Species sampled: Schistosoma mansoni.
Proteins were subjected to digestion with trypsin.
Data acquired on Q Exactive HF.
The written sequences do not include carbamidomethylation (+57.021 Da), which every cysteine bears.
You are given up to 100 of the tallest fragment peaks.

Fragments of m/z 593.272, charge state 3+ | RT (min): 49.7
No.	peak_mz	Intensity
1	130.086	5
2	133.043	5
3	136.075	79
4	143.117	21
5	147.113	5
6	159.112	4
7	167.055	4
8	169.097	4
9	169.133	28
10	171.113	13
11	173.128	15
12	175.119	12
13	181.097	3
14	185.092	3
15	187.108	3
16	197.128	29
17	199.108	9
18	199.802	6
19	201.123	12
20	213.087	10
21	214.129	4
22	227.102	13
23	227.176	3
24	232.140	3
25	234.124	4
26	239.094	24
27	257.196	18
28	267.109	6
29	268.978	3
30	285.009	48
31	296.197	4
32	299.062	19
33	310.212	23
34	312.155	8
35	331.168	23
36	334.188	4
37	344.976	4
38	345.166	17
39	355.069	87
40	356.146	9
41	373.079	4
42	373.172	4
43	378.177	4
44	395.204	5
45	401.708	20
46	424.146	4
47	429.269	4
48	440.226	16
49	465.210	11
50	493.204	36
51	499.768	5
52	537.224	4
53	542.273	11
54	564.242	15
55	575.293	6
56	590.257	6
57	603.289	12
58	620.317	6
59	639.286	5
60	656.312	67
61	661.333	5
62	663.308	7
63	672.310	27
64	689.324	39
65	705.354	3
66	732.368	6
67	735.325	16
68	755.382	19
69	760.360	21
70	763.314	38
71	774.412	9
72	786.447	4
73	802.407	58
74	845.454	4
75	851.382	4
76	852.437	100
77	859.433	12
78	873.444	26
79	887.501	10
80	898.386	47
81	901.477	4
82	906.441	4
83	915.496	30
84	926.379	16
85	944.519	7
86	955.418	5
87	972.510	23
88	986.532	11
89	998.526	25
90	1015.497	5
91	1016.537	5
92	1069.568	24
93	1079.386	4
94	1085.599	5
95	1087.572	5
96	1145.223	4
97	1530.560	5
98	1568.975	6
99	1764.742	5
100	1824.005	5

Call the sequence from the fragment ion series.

The precursor m/z of 593.272 at charge 3+ translates to a neutral mass of 1776.794 Da.

y fragments, read from the C-terminus, starting with one water and one proton (19.018):
y1 175.119: +156.101 = R
y2 232.140: +57.021 = G
y3 395.204: +163.064 = Y
y4 542.273: +147.069 = F
y5 656.312: +114.039 = N
y6 755.382: +99.070 = V
y7 852.437: +97.055 = P
y8 1015.497: +163.060 = Y
Between the last y ion and the whole peptide (MH+): 762.30 = an unassigned stretch

Starting from a proton (1.007), the b series reads from the N-terminus:
b2 214.129: +213.122 = possibly G + R, or N + V
b4 440.226: +226.097 = possibly E + P
b5 603.289: +163.063 = Y
b6 763.314: +160.025 = C(+57.02)
b7 926.379: +163.065 = Y

These steps get as far as <213.122><226.097>YCYPVNFYGR, leaving the gaps open.

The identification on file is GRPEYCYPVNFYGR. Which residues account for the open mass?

- GR: calculated 213.123, observed 213.122
- PE: calculated 226.095, observed 226.097
Its calculated mass is 1776.804 Da, and the precursor gives 1776.794.

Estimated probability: 99%
Peak assignments: imm(C(cam)) (133.04), imm(Y) (136.08), y1 (175.12), b2 (214.13), y2 (232.14), y3-NH3 (378.18), y3 (395.20), b4 (440.23), y4 (542.27), a5 (575.29), b5 (603.29), y5-NH3 (639.29), y5 (656.31), a6 (735.33), y6 (755.38), b6 (763.31), y7 (852.44), a7 (898.39), b7 (926.38), y8 (1015.50)